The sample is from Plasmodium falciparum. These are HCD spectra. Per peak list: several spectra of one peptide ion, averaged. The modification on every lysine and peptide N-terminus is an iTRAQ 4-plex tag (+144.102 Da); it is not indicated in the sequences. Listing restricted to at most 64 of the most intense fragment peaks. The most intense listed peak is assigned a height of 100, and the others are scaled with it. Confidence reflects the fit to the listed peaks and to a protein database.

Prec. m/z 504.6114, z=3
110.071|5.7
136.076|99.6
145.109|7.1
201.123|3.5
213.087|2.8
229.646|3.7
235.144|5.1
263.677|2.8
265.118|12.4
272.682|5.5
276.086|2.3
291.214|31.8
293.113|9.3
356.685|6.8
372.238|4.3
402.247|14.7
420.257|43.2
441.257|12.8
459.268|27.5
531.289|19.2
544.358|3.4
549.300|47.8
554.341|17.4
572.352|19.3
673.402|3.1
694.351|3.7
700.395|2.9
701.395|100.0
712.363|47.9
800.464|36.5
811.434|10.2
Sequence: LNSIEVYEEK (confidence 0.99)
Formula: C62[13C]6H110N14[15N]2O22; Calculated monoisotopic mass: 1510.8123 Da; Backbone bonds with an ion: 8 of 9
Assignments: {"imm Y": 136.076, "tag ion": 145.109, "int(SI)": 201.123, "int(YE-CO)": 265.118, "y1": 291.214, "int(YE)": 293.113, "y4++": 356.685, "b2": 372.238, "y2-H2O": 402.247, "y2": 420.257, "b3-H2O": 441.257, "b3": 459.268, "y3-H2O": 531.289, "a4": 544.358, "y3": 549.300, "b4-H2O": 554.341, "b4": 572.352, "a5": 673.402, "y4-H2O": 694.351, "b5": 701.395, "y4": 712.363, "b6": 800.464, "y5": 811.434}